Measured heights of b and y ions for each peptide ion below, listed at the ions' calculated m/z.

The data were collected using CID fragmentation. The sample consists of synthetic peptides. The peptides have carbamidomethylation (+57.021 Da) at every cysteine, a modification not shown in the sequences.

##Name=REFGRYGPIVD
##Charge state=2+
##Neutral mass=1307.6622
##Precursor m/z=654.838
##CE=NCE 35
peak_mz	RA	assignment
233.113	3	y2
286.151	4	b2
323.675	3	b5(2+)
405.206	3	b6(2+)
410.222	2	y7(2+)
433.219	4	b3
443.250	3	y4
482.243	3	b8(2+)
490.241	3	b4
500.271	2	y5
538.785	36	b9(2+)
588.320	100	b10(2+)
646.342	83	b5
819.436	1	y7
866.427	2	b7
876.457	4	y8
1023.526	12	y9
1076.564	1	b9
1152.568	9	y10

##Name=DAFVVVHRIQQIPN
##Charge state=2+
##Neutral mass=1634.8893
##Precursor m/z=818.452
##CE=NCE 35
peak_mz	RA	assignment
334.140	3	b3
343.198	1	y3
433.208	3	b4
532.277	4	b5
583.327	2	b10(2+)
602.352	1	y10(2+)
631.345	2	b6
647.357	43	b11(2+)
703.899	100	b12(2+)
725.420	1	y12(2+)
752.425	7	b13(2+)
760.938	2	y13(2+)
768.404	4	b7
868.500	5	y7
924.505	4	b8
1005.559	9	y8
1037.589	9	b9
1104.627	6	y9
1165.648	6	b10
1203.696	3	y10
1293.706	4	b11
1406.790	15	b12

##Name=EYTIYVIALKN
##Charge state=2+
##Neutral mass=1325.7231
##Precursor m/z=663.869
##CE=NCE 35
peak_mz	RA	assignment
261.156	22	y2
293.113	4	b2
374.240	10	y3
394.161	5	b3
410.750	3	y7(2+)
445.277	34	y4
507.245	6	b4
517.816	6	y9(2+)
558.361	24	y5
597.842	60	b10(2+)
599.348	11	y10(2+)
657.429	6	y6
670.308	2	b5
769.377	39	b6
820.493	34	y7
882.461	24	b7
933.577	7	y8
953.498	18	b8
1034.625	12	y9
1066.582	100	b9
1194.677	79	b10
1197.688	1	y10

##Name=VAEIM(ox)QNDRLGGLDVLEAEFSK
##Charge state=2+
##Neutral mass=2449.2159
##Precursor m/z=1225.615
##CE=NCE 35
peak_mz	RA	assignment
381.213	22	y3
510.256	11	y4
581.293	44	y5
710.336	22	y6
823.420	33	y7
824.931	11	y15(2+)
917.403	22	b8
922.488	100	y8
1019.499	22	y18(2+)
1037.515	33	y9
1073.504	11	b9
1076.041	33	y19(2+)
1109.046	11	b20(2+)
1140.562	11	y20(2+)
1150.599	11	y10
1186.589	22	b10
1207.620	44	y11
1264.642	33	y12
1377.726	11	y13
1413.715	22	b13
1528.742	67	b14
1533.827	78	y14
1627.811	22	b15
1740.895	22	b16
1869.938	33	b17
1940.975	11	b18

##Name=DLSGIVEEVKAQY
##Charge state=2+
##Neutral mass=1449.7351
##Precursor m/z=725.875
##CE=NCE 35
peak_mz	RA	assignment
229.118	2	b2
310.140	6	y2
316.150	3	b3
373.172	5	b4
381.177	8	y3
486.256	31	b5
509.272	49	y4
535.790	12	b10(2+)
539.793	2	y9(2+)
568.303	2	y10(2+)
571.309	19	b11(2+)
585.324	29	b6
608.340	18	y5
611.819	9	y11(2+)
635.338	100	b12(2+)
668.361	2	y12(2+)
714.367	12	b7
737.383	12	y6
843.409	18	b8
866.425	40	y7
942.478	73	b9
965.494	58	y8
1070.573	23	b10
1078.578	3	y9
1135.599	5	y10
1141.610	24	b11
1222.631	3	y11
1269.668	13	b12

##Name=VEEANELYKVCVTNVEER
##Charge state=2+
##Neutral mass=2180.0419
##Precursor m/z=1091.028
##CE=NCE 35
peak_mz	RA	assignment
304.162	2	y2
429.198	2	b4
433.204	4	y3
532.273	4	y4
543.241	2	b5
617.316	1	y10(2+)
646.315	8	y5
668.316	2	b11(2+)
672.284	5	b6
747.363	24	y6
755.390	3	y12(2+)
768.374	4	b13(2+)
785.368	5	b7
819.911	3	y13(2+)
846.432	19	y7
876.933	3	y14(2+)
912.451	16	y15(2+)
939.451	1	b16(2+)
948.431	9	b8
976.973	15	y16(2+)
1003.972	2	b17(2+)
1006.462	100	y8
1041.494	3	y17(2+)
1076.526	4	b9
1105.531	64	y9
1175.594	33	b10
1233.626	61	y10
1335.625	7	b11
1396.689	51	y11
1434.693	6	b12
1509.773	26	y12
1638.816	6	y13
1649.784	4	b14
1748.852	3	b15
1752.859	2	y14
1877.895	7	b16

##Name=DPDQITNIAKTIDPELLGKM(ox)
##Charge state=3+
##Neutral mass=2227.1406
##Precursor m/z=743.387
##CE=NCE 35
peak_mz	RA	assignment
213.087	1	b2
294.148	3	y2
328.114	4	b3
351.170	19	y3
402.220	24	y7(2+)
456.173	11	b4
459.734	8	y8(2+)
464.254	12	y4
548.785	5	b10(2+)
566.800	1	y10(2+)
569.257	20	b5
577.338	14	y5
599.309	40	b11(2+)
630.847	13	y11(2+)
655.851	23	b12(2+)
666.366	16	y12(2+)
670.304	8	b6
706.380	5	y6
713.365	49	b13(2+)
722.908	7	y13(2+)
779.929	9	y14(2+)
784.347	5	b7
803.433	96	y7
826.412	10	b15(2+)
830.453	33	y15(2+)
882.954	26	b16(2+)
886.995	44	y16(2+)
897.431	14	b8
918.460	100	y8
939.496	58	b17(2+)
951.024	22	y17(2+)
968.007	7	b18(2+)
968.468	25	b9
1008.538	20	y18(2+)
1031.544	27	y9
1096.563	7	b10
1132.592	7	y10
1197.611	11	b11
1310.695	9	b12
1425.722	13	b13

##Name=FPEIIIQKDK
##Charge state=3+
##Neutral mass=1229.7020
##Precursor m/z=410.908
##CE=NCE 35
peak_mz	RA	assignment
147.113	2	y1
245.128	6	b2
262.140	2	y2
316.192	4	y5(2+)
372.734	4	y6(2+)
374.171	3	b3
390.235	5	y3
429.276	4	y7(2+)
485.292	25	b8(2+)
487.255	6	b4
493.798	30	y8(2+)
518.293	12	y4
542.324	100	y9(2+)
542.805	88	b9(2+)
600.339	11	b5
631.377	6	y5
713.423	2	b6
744.461	3	y6
841.482	1	b7
857.545	2	y7

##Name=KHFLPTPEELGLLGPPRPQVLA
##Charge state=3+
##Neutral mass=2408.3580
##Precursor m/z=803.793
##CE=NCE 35
peak_mz	RA	assignment
439.266	12	y8(2+)
467.777	1	y9(2+)
527.319	2	y5
596.822	1	b10(2+)
625.332	2	b11(2+)
681.874	14	b12(2+)
683.420	3	y6
724.414	4	b6
730.435	1	y14(2+)
738.417	81	b13(2+)
766.927	100	b14(2+)
780.473	2	y7
794.956	2	y15(2+)
815.454	1	b15(2+)
877.525	36	y8
934.547	30	y9
942.031	11	b17(2+)
1047.631	4	y10
1054.586	2	b19(2+)
1104.120	17	b20(2+)
1532.847	4	b14

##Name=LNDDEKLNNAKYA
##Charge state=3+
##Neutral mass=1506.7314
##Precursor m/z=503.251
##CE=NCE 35
peak_mz	RA	assignment
228.134	15	b2
253.118	5	y2
340.672	3	y6(2+)
343.161	5	b3
381.213	4	y3
397.214	3	y7(2+)
414.709	3	b7(2+)
452.250	6	y4
458.188	6	b4
461.261	5	y8(2+)
471.730	3	b8(2+)
525.783	18	y9(2+)
566.293	8	y5
583.296	18	y10(2+)
587.231	2	b5
628.318	3	b11(2+)
640.810	100	y11(2+)
680.336	12	y6
697.831	80	y12(2+)
709.849	5	b12(2+)
715.326	1	b6
793.420	2	y7